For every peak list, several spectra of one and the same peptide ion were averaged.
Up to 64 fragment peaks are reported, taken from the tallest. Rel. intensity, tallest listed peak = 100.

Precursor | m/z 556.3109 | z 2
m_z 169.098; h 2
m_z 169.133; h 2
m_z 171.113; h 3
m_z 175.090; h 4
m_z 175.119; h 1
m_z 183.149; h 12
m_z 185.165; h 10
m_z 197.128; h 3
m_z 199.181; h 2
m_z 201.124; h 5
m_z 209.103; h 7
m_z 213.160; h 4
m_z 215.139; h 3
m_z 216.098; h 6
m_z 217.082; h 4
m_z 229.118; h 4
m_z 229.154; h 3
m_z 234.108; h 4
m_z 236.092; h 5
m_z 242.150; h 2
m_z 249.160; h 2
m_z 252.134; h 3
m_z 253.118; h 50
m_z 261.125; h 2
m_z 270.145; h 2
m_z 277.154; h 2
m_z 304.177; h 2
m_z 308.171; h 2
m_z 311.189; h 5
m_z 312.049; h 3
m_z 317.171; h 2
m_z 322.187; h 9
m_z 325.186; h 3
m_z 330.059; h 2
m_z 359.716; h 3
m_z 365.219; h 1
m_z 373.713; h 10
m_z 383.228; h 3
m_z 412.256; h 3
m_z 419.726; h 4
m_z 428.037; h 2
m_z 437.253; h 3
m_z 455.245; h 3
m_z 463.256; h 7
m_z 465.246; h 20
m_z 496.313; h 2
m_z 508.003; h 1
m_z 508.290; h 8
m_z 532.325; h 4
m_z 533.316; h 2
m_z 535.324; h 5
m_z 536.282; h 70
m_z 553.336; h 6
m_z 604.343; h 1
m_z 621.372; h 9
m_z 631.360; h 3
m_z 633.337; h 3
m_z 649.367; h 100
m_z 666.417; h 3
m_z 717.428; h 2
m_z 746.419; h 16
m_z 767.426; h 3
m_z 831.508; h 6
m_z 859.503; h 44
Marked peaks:
| m/z | ion |
|---|---|
| 253.118 | y(2)+ |
| 463.256 | y(4)+ |
| 229.118 | b(2)+ |
| 465.246 | b(4)+ |
| 536.282 | b(5)+ |
| 649.367 | b(6)+ |
| 325.186 | b(6)++ |
| 746.419 | b(7)+ |
| 373.713 | b(7)++ |
| 859.503 | b(8)+ |
| 631.360 | b(6)-H2O+ |
| 201.124 | a(2)+ |
| 437.253 | a(4)+ |
| 508.290 | a(5)+ |
| 621.372 | a(6)+ |
| 831.508 | a(8)+ |
| 185.165 | int. LV-CO |
| 209.103 | int. HA |
| 213.160 | int. LV |
| 249.160 | int. LY-CO |
| 277.154 | int. LY |
| 308.171 | int. VHA |
| 322.187 | int. HAI |
First choice: DLVHAIPLYA
Estimated probability: 98%
Alternatives: none in contention
PTMs: none; Theoretical neutral mass: 1110.6073 Da; Intensity explained: 75%; Bond coverage: 6 of 9; Source protein: Aconitate hydratase B (acnB, P36683); Protein positions: 548-557

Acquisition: The material is from Escherichia coli. The spectra were recorded with HCD fragmentation.